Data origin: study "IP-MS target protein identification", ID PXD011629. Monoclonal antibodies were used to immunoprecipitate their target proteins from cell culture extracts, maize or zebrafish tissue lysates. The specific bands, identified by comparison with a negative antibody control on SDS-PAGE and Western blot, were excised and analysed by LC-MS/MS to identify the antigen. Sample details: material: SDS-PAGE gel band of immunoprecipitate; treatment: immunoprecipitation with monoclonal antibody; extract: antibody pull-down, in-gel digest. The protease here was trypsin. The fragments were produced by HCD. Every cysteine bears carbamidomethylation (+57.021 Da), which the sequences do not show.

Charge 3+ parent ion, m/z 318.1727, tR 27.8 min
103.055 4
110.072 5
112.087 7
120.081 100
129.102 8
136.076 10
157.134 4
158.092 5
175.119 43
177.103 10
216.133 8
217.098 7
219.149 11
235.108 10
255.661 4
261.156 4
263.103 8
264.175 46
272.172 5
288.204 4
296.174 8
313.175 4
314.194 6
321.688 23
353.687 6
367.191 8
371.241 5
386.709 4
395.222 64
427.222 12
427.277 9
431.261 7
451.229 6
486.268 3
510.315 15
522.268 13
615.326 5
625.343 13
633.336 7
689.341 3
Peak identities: 175.119 is y1+ +R, 296.174 is y4++ +M[Oxidation]IR, 353.687 is y5++ +D, 427.222 is y6++ +F, 158.092 is y1-NH3+, 314.194 is y2-NH3+, 427.277 is y3-NH3+, 264.175 is y4-CH4SO++, 689.341 is y5-NH3+, 321.688 is y5-CH4SO++, 395.222 is y6-CH4SO++, 219.149 is a2+, 112.087 is imm(R-NH3), 120.081 is imm(F)
Candidates:
- VFDM[Oxidation]IRR (80%)
- VFDM[Oxidation]LRR (20%)
Precursor neutral mass: 951.496 Da